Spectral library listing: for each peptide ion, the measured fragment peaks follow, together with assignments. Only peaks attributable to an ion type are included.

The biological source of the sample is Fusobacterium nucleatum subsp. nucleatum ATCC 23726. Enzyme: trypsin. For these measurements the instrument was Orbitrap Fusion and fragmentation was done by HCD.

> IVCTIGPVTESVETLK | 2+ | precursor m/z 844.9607
1159.624 <100> = y11
185.165 <80> = a2
213.160 <67> = b2
399.207 <49> = b4-H2O
1102.600 <46> = y10
906.479 <37> = y8
417.218 <29> = b4
316.170 <24> = b3
215.139 <24> = int(TI)
676.389 <24> = y6
147.113 <19> = y1
490.288 <19> = y4
304.133 <16> = int(VCT)
1141.617 <15> = y11-H2O
254.151 <14> = int(GPV)
286.123 <14> = int(VCT-H2O)
805.432 <14> = y7
197.129 <14> = int(PV)
361.245 <13> = y3
187.144 <13> = int(TI-CO)
1476.762 <13> = y14
203.085 <13> = int(VC)
1272.707 <12> = y12
169.134 <12> = int(PV-CO)
201.124 <12> = int(VT)
260.198 <12> = y2
375.171 <11> = int(CTIG)
389.220 <11> = a4
Confidence in the match: secure

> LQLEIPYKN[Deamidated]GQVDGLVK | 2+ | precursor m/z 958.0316
242.150 <100> = b2
1318.704 <66> = y12
484.278 <54> = b4
355.235 <42> = b3
930.492 <42> = y9
243.134 <37> = int(LE)
815.465 <35> = y8
371.194 <25> = int(QLE)
416.288 <22> = y4
225.124 <18> = b2-NH3
456.283 <17> = a4
246.182 <16> = y2
270.182 <15> = int(GLV)
389.220 <15> = int(PYK)
215.139 <14> = int(LE-CO)
356.219 <13> = int(LEI)
1058.587 <12> = y10
233.129 <10> = int(PY-CO)
1300.692 <10> = y12-H2O
261.124 <10> = int(PY)
660.357 <9> = y12 2+ isotope
467.251 <9> = b4-NH3
531.315 <9> = y5
659.856 <9> = y12 2+
912.482 <8> = y9-H2O
466.268 <7> = b4-H2O
1431.789 <6> = y13
689.327 <6> = int(PYKN[Deamidated]GQ)
301.115 <6> = int(N[Deamidated]GQ)
214.155 <6> = a2
1221.651 <6> = y11
286.140 <6> = int(DGL)
630.383 <6> = y6
171.113 <6> = int(GL)
504.247 <5> = int(PYKN[Deamidated])
597.362 <5> = b5
213.160 <5> = int(LV)
353.183 <5> = int(QLE-H2O)
Confidence in the match: secure

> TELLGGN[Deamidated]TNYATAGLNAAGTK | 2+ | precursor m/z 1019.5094
231.098 <100> = b2
344.182 <50> = b3
731.406 <31> = y8
974.528 <26> = y11
903.491 <26> = y10
203.103 <22> = a2
802.443 <21> = y9
561.300 <19> = y6
343.162 <18> = int(LGGN[Deamidated])
1581.753 <16> = y17
376.220 <16> = y4
447.257 <15> = y5
305.182 <13> = y3
1251.633 <10> = y13
1137.592 <10> = y12
734.359 <8> = y15 2+
1352.681 <8> = y14
199.181 <8> = int(LL-CO)
326.172 <7> = b3-H2O
1524.734 <6> = y16
1467.711 <5> = y15
674.384 <5> = y7
331.126 <5> = int(N[Deamidated]TN)
215.139 <5> = int(EL-CO)
242.150 <5> = int(AGL)
1564.739 <4> = y17-NH3
227.176 <4> = int(LL)
544.273 <4> = y6-NH3
171.113 <4> = int(LG)
243.134 <3> = int(EL)
956.516 <3> = y11-H2O
278.113 <3> = int(NY)
248.161 <3> = y2
Confidence in the match: secure